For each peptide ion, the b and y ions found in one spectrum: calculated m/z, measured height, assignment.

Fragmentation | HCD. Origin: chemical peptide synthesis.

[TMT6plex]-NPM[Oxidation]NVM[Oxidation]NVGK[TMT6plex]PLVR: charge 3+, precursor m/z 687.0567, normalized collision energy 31
175.119 <50%>[y1] 344.213 <100%>[b1]
484.324 <33%>[y4] 702.344 <17%>[b4]
788.423 <17%>[b10 2+] 858.479 <50%>[y13 2+]
898.604 <33%>[y6] 943.026 <17%>[b13 2+]

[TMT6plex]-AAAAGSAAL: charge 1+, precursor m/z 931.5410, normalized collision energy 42
132.102 <1%>[y1] 203.139 <2%>[y2]
301.207 <84%>[b1] 372.244 <100%>[b2]
443.282 <78%>[b3] 514.319 <30%>[b4]
571.340 <29%>[b5] 658.372 <22%>[b6]
729.409 <6%>[b7] 800.446 <1%>[b8]

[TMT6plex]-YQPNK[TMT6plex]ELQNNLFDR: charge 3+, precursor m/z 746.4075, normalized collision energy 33
175.119 <100%>[y1] 290.146 <6%>[y2]
393.234 <33%>[b1] 437.214 <5%>[y3]
521.292 <47%>[b2] 545.326 <16%>[b5 2+]
550.298 <5%>[y4] 609.848 <38%>[b6 2+]
618.345 <1%>[b3] 664.341 <6%>[y5]
666.390 <23%>[b7 2+] 730.419 <23%>[b8 2+]
732.388 <10%>[b4] 753.417 <6%>[y10 2+]
778.384 <9%>[y6] 787.441 <15%>[b9 2+]
810.439 <4%>[y11 2+] 844.462 <27%>[b10 2+]
858.965 <49%>[y12 2+] 901.004 <10%>[b11 2+]
906.443 <8%>[y7] 922.994 <14%>[y13 2+]
974.538 <4%>[b12 2+] 1019.527 <11%>[y8]
1032.052 <37%>[b13 2+] 1148.569 <3%>[y9]

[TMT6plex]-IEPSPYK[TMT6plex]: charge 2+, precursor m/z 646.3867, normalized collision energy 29
343.254 <41%>[b1] 376.276 <16%>[y1]
472.297 <100%>[b2] 569.350 <4%>[b3]
636.392 <28%>[y3] 656.382 <10%>[b4]
723.424 <5%>[y4] 820.477 <97%>[y5]
916.498 <6%>[b6] 949.519 <34%>[y6]

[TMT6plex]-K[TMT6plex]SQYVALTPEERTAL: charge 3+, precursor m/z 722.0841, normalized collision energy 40
132.102 <3%>[y1] 203.139 <3%>[y2]
294.218 <6%>[b1 2+] 304.187 <1%>[y3]
337.734 <13%>[b2 2+] 401.763 <91%>[b3 2+]
408.217 <6%>[y7 2+] 460.288 <19%>[y4]
483.295 <100%>[b4 2+] 532.829 <80%>[b5 2+]
568.347 <86%>[b6 2+] 587.428 <6%>[b1]
589.330 <31%>[y5] 624.889 <24%>[b7 2+]
674.460 <2%>[b2] 675.413 <12%>[b8 2+]
718.373 <6%>[y6] 788.461 <1%>[b10 2+]
802.519 <7%>[b3] 815.426 <30%>[y7]
916.473 <12%>[y8] 965.582 <6%>[b4]
981.557 <1%>[b13 2+] 1029.557 <9%>[y9]
1064.651 <4%>[b5] 1100.595 <16%>[y10]
1135.688 <5%>[b6] 1199.663 <6%>[y11]
1248.772 <1%>[b7] 1362.726 <3%>[y12]
1577.817 <2%>[y14]

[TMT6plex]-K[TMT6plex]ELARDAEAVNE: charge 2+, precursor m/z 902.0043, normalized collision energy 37
148.060 <8%>[y1] 262.103 <23%>[y2]
361.172 <3%>[y3] 586.364 <88%>[b6 2+]
587.428 <31%>[b1] 621.882 <12%>[b7 2+]
686.403 <100%>[b8 2+] 716.471 <21%>[b2]
721.922 <68%>[b9 2+] 771.456 <48%>[b10 2+]
828.478 <48%>[b11 2+] 900.592 <8%>[b4]
903.417 <4%>[y8] 974.454 <7%>[y9]
1087.538 <22%>[y10] 1171.720 <6%>[b6]
1216.580 <14%>[y11] 1371.800 <5%>[b8]
1442.837 <3%>[b9]

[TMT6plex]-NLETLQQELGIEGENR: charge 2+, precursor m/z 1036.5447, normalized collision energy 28
175.119 <20%>[y1] 289.162 <58%>[y2]
344.213 <45%>[b1] 457.297 <53%>[b2]
475.226 <100%>[y4] 586.340 <75%>[b3]
604.269 <33%>[y5] 687.387 <44%>[b4]
774.374 <53%>[y7] 800.472 <42%>[b5]
887.458 <43%>[y8] 928.530 <37%>[b6]
1016.501 <21%>[y9] 1056.589 <17%>[b7]
1144.559 <27%>[y10] 1185.631 <51%>[b8]
1298.715 <28%>[b9] 1355.737 <14%>[b10]
1385.702 <23%>[y12] 1468.821 <25%>[b11]
1486.750 <48%>[y13] 1597.864 <31%>[b12]
1615.792 <21%>[y14]